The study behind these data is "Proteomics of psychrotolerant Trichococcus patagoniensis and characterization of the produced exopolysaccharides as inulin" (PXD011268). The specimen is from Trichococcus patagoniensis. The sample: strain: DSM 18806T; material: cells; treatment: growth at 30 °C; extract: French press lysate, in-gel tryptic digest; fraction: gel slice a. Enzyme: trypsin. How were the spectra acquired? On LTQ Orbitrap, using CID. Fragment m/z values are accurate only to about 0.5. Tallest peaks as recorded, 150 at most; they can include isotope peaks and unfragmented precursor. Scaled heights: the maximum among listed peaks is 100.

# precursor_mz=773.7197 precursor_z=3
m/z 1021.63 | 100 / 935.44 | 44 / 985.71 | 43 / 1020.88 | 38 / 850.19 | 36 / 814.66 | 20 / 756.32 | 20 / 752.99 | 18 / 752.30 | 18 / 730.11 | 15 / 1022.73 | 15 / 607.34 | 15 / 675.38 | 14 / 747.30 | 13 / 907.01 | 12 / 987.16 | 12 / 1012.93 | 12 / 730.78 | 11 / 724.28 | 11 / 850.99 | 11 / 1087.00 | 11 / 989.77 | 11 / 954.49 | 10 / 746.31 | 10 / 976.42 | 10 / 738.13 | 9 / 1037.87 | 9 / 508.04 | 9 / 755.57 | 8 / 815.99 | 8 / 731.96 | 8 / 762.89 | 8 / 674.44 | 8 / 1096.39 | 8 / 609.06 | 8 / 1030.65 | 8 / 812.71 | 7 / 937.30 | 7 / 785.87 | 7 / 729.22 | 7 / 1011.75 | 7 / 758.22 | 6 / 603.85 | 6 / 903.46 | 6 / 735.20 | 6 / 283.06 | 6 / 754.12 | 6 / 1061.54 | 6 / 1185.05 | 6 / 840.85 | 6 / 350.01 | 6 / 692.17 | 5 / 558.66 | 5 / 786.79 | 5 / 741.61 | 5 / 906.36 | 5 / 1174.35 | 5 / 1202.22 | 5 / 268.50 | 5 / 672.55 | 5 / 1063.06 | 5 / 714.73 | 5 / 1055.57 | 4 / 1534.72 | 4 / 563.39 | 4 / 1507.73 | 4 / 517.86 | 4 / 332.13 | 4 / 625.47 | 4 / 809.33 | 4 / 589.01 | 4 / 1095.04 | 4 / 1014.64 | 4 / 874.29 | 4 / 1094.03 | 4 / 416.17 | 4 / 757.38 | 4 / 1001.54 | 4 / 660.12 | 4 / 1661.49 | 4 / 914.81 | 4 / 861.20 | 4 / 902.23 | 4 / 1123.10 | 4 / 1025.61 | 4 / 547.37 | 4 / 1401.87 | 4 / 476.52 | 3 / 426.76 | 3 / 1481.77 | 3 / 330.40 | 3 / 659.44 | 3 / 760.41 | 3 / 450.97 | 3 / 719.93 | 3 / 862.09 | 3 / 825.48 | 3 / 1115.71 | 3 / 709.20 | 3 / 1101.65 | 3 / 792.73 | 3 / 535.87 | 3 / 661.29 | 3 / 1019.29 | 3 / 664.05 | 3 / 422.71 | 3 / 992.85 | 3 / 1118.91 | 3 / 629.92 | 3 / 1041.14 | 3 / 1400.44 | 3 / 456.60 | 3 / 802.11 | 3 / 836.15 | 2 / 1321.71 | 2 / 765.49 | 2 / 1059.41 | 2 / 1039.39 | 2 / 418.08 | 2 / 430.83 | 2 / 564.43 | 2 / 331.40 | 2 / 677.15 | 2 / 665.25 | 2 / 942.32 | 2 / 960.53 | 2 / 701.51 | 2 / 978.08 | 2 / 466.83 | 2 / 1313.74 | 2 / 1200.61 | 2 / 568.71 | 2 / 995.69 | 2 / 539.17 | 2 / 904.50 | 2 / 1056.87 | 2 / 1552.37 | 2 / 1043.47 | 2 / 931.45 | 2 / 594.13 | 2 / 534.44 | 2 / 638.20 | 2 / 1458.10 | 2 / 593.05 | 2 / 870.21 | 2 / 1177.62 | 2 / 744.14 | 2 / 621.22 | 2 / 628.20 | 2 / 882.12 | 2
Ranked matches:
1. MM(ox)ATGIAGIGLATDSM(ox)SAVKYAK (prob. 75%)
2. M(ox)MATGIAGIGLATDSM(ox)SAVKYAK (prob. 25%)
Organism: Trichococcus patagoniensis
Measured neutral mass: 2318.137 Da
Ions assigned, taking the likeliest candidate: b(3)-H2O (332.13), b(3) (350.01), b(5) or b(11)-H2O²⁺ (508.04), b(7)-H2O (674.44), y(16)²⁺ (814.66), y(17)²⁺ (850.19), y(19)²⁺ (935.44), y(20)-H2O²⁺ (976.42), y(20)²⁺ (985.71), y(21)²⁺ (1020.88), b(22)²⁺ (1087.00)